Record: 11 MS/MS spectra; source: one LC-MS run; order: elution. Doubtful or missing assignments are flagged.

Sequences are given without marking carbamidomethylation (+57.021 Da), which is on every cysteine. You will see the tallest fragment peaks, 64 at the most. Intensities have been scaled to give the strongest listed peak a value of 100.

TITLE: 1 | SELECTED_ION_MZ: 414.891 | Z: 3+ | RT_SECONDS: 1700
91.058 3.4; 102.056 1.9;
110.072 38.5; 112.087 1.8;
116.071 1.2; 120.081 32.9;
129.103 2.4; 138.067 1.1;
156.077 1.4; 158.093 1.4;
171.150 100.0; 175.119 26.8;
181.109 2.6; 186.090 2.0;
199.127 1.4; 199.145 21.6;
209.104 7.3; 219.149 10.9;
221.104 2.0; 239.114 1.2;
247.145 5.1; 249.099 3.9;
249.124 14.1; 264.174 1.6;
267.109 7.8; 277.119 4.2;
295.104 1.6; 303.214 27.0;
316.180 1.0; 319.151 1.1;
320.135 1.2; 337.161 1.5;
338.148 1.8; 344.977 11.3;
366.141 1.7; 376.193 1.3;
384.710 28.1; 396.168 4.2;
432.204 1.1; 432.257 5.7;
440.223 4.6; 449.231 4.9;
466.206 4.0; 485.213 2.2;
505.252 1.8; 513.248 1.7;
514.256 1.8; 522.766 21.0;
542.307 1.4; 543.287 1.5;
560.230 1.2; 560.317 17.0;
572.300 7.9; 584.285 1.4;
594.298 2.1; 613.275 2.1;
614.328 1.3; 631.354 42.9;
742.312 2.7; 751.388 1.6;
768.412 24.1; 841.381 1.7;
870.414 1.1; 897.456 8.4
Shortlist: {"VVFEHAQEKR": "99%"}
Interpreted peaks: 171.15 a2 | 631.35 y5 | 110.07 imm(H) | 120.08 imm(F) | 384.71 y6^2 | 303.21 y2 | 175.12 y1 | 768.41 y6 | 199.15 b2 | 522.77 y8^2 | 560.32 y4 | 249.12 FE-CO internal | 219.15 VF-CO internal | 897.46 y7 | 572.30 y9^2 | 267.11 EH internal | 209.10 HA internal | 432.26 y3 | 247.15 VF internal | 449.23 y7^2 | 440.22 y7-H2O^2 | 277.12 FE internal | 466.21 EHAQ internal | 249.10 EH-H2O internal | 181.11 HA-CO internal | 485.21 FEHA internal | 102.06 imm(E) | 514.26 y8-NH3^2 | 338.15 EHA internal | 112.09 imm(R-NH3) | 513.25 VFEH internal | 751.39 y6-NH3 | 337.16 HAQ internal | 543.29 y4-NH3 | 542.31 y4-H2O | 158.09 y1-NH3 | 614.33 y5-NH3 | 376.19 y6-NH3^2 | 239.11 EH-CO internal | 320.14 EHA-H2O internal | 316.18 y5^2

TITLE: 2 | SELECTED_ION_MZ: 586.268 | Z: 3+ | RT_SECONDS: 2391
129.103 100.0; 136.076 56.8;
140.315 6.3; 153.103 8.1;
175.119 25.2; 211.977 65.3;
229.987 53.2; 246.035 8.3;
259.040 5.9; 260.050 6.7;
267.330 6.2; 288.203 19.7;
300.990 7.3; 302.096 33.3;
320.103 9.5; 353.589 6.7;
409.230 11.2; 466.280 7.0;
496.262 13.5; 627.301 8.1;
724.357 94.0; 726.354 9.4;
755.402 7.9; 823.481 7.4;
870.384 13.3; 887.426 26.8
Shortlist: {"MKENETHYPMSPHR": "90%"}
Interpreted peaks: 724.36 y6 | 136.08 imm(Y) | 887.43 y7 | 175.12 y1 | 496.26 y4 | 870.38 b7 | 409.23 y3 | 627.30 y5

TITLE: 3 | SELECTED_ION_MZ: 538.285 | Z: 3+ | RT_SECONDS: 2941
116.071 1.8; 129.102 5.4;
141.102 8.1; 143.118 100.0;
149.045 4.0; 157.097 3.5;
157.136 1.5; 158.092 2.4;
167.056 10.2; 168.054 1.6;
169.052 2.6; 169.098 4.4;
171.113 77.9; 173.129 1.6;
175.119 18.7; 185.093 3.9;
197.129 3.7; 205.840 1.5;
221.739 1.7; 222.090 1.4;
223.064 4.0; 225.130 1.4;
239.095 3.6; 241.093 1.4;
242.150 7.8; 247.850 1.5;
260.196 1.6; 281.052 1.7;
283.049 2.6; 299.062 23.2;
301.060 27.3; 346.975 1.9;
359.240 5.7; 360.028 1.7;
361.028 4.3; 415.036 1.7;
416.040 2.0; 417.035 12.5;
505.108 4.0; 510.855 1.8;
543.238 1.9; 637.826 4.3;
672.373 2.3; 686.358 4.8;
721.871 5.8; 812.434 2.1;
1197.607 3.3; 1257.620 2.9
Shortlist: {"AVAPSTQEARNEAIR": "90%"}
Interpreted peaks: 143.12 a2 | 171.11 b2 | 175.12 y1 | 141.10 AP-CO internal | 242.15 b3 | 721.87 y13^2 | 359.24 y3 | 686.36 y12^2 | 169.10 AP internal | 637.83 y11^2 | 185.09 PS internal | 157.10 PS-CO internal | 1257.62 y11-NH3 | 158.09 y1-NH3 | 812.43 y7-NH3 | 543.24 PSTQE internal

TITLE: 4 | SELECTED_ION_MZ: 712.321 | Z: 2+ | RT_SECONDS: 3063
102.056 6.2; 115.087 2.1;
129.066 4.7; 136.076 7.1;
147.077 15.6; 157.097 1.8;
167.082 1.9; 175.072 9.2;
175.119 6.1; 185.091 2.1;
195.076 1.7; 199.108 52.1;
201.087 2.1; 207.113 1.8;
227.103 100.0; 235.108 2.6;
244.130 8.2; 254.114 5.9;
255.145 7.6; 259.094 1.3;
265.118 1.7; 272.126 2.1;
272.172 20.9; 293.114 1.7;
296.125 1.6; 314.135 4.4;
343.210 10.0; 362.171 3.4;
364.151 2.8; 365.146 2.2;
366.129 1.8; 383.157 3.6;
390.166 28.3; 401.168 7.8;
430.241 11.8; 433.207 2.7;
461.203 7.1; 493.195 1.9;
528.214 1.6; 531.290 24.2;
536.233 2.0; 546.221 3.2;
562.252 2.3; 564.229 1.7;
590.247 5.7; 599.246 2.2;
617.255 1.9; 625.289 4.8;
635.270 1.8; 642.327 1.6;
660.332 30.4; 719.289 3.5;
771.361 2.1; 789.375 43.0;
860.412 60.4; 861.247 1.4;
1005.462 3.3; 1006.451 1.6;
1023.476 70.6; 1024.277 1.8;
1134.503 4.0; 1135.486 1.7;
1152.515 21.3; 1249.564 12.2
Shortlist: {"SSPEYAEETSAPR": "99%"}
Interpreted peaks: 227.10 PE internal | 1023.48 y9 | 860.41 y8 | 199.11 PE-CO internal | 789.38 y7 | 660.33 y6 | 390.17 PEY internal | 531.29 y5 | 1152.52 y10 | 272.17 y2 | 147.08 a2 | 1249.56 y11 | 430.24 y4 | 343.21 y3 | 175.07 b2 | 244.13 a3 | 401.17 b4 | 255.15 y2-NH3 | 461.20 PEYA internal | 136.08 imm(Y) | 102.06 imm(E) | 175.12 y1 | 254.11 b3-H2O | 590.25 PEYAE internal | 625.29 y11^2 | 314.14 SPE internal | 1134.50 y10-H2O | 383.16 b4-H2O | 719.29 PEYAEE internal | 1005.46 y9-H2O | 546.22 b5-H2O | 364.15 EYA internal | 235.11 YA internal | 185.09 SP internal | 771.36 y7-H2O | 201.09 AE internal | 272.13 b3 | 536.23 a5 | 617.26 b6-H2O | 493.20 EYAE internal | 167.08 SP-H2O internal | 157.10 SP-CO internal | 635.27 b6 | 207.11 YA-CO internal | 293.11 EY internal | 1135.49 y10-NH3 | 265.12 EY-CO internal | 564.23 b5 | 296.13 SPE-H2O internal | 1006.45 y9-NH3 | 642.33 y6-H2O | 259.09 EE internal

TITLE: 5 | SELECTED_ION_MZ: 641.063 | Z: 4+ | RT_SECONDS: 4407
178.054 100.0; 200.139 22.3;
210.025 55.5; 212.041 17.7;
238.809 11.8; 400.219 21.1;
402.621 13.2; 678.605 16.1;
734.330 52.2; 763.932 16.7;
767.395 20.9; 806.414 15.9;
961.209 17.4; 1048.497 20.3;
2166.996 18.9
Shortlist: {"AAKEMVHLMGSSASLGEKGEGNTEK": "60%"}
Interpreted peaks: 734.33 y7 | 400.22 b4 | 767.40 b7 | 1048.50 y10 | 2167.00 b22-H2O

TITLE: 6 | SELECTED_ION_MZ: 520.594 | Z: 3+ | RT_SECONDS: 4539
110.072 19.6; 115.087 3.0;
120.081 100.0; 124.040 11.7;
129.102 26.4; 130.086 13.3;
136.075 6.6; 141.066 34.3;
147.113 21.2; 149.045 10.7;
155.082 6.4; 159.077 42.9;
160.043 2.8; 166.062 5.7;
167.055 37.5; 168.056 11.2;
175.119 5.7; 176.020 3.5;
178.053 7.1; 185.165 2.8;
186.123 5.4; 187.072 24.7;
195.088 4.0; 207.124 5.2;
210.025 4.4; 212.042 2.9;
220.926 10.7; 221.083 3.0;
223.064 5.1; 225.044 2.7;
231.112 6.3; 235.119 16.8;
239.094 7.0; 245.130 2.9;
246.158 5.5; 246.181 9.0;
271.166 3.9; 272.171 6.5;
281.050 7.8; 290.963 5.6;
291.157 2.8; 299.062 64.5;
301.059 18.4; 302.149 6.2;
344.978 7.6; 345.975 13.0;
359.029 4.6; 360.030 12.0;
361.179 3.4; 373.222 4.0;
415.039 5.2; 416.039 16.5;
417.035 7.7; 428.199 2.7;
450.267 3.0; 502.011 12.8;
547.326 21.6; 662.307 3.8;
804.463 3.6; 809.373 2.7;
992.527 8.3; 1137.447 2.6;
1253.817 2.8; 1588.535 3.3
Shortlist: {"GEFPHGMKEPGFVK": "99%"}
Interpreted peaks: 120.08 imm(F) | 159.08 a2 | 129.10 y1-H2O | 187.07 b2 | 547.33 y5 | 147.11 y1 | 110.07 imm(H) | 130.09 y1-NH3 | 246.18 y2 | 992.53 y9 | 302.15 PGF internal | 804.46 y7

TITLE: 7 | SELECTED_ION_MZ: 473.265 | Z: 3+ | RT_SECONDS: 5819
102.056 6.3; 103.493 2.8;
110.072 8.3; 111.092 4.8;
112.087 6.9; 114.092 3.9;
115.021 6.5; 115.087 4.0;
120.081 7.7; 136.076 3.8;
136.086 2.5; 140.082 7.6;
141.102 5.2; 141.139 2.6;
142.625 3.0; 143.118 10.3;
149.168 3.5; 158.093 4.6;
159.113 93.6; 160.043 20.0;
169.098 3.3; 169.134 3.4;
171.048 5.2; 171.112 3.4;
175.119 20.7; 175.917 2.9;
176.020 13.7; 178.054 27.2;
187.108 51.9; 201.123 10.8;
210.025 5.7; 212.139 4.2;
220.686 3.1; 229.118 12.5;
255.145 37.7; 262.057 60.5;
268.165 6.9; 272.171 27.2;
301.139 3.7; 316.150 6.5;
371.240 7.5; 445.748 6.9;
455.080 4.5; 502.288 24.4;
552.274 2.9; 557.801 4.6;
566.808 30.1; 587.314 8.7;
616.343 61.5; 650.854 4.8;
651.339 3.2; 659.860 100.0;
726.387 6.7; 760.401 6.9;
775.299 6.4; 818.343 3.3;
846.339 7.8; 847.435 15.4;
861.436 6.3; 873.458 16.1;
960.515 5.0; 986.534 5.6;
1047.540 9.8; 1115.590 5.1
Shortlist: {"VSVELFRDTVPR": "99%"}
Interpreted peaks: 659.86 y11^2 | 159.11 a2 | 616.34 y10^2 | 187.11 b2 | 255.15 y2-NH3 | 566.81 y9^2 | 272.17 y2 | 502.29 y8^2 | 175.12 y1 | 873.46 y7-NH3 | 229.12 VE internal | 201.12 TV internal | 1047.54 b9 | 587.31 y5 | 120.08 imm(F) | 371.24 y3 | 268.17 b3-H2O | 445.75 y7^2 | 112.09 imm(R-NH3) | 726.39 y6-NH3 | 316.15 SVE internal | 102.06 imm(E) | 986.53 y8-NH3 | 1115.59 y9-NH3 | 650.85 y11-H2O^2 | 158.09 y1-NH3 | 557.80 y9-H2O^2 | 169.10 b2-H2O | 651.34 y11-NH3^2

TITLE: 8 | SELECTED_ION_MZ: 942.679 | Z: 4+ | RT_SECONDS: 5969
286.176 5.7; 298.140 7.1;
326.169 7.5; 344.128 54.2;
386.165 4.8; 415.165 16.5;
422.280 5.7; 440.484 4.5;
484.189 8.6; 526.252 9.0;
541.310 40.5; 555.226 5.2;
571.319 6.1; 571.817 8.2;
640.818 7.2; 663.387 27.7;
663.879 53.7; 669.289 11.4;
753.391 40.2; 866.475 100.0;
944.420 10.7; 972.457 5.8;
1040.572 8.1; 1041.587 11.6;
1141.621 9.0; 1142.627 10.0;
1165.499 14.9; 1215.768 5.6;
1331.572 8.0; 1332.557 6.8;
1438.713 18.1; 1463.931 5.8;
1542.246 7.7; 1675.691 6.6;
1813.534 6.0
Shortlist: {"DRGVLPDLPMDASAPAENATAASADGGGTDGSHHYESK": "60%"}
Interpreted peaks: 866.48 b8 | 344.13 PMD internal | 541.31 b5 | 753.39 b7 | 1438.71 b14 | 415.17 PMDA internal | 1165.50 y24^2 | 669.29 PDLPMD internal | 944.42 y8 | 526.25 y4 | 1331.57 y13 | 640.82 b12^2 | 298.14 PAE internal | 1675.69 y17 | 386.17 AENA internal

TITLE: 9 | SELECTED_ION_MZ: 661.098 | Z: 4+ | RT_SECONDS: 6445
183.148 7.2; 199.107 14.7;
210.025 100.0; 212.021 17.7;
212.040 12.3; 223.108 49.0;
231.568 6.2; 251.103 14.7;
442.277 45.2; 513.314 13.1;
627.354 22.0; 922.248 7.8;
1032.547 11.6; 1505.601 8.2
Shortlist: {"YSPTIHQVHRDFKYELNAPIGR": "60%"}
Interpreted peaks: 223.11 a2 | 442.28 y4 | 627.35 y6 | 199.11 PT internal | 251.10 b2 | 513.31 y5 | 1032.55 y9

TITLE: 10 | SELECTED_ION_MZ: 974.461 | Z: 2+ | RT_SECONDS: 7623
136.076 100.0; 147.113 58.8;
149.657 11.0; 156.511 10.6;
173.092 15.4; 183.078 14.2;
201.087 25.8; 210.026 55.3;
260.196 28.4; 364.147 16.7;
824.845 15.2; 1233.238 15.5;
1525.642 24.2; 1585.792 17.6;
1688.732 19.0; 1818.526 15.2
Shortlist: {"EAYTSEEWREMLYLK": "90%"}
Interpreted peaks: 136.08 imm(Y) | 147.11 y1 | 260.20 y2 | 201.09 b2 | 1525.64 b12 | 1688.73 b13 | 364.15 b3 | 173.09 a2 | 183.08 b2-H2O

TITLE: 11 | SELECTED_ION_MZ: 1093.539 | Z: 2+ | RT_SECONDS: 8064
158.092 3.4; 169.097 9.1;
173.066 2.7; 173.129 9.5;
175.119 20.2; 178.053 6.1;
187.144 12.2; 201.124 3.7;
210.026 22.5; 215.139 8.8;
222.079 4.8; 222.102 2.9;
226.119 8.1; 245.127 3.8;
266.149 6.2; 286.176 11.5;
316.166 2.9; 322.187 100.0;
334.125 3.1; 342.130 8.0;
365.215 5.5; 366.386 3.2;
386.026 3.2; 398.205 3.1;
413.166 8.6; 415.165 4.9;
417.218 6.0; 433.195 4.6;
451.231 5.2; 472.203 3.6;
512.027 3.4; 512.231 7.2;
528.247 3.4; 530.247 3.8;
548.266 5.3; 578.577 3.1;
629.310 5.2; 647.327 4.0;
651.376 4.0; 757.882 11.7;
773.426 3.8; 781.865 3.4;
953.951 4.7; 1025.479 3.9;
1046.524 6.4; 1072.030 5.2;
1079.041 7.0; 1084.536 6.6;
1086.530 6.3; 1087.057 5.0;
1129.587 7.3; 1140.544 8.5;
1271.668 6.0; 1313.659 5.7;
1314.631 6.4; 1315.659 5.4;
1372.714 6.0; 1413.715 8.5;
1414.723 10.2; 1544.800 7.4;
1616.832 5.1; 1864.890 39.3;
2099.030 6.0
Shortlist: {"TVLNEDFARPSFWVSDFR": "90%"}
Interpreted peaks: 322.19 y2 | 1864.89 b16 | 175.12 y1 | 757.88 y12^2 | 173.13 a2 | 1140.54 y9 | 1084.54 parent-H2O^2 | 1046.52 b9 | 1025.48 y8-H2O | 201.12 b2 | 472.20 LNED internal | 158.09 y1-NH3

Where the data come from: The study's record names Leishmania tarentolae and Trypanosoma cruzi cruzi. Protease used: trypsin. Data acquired on Q Exactive.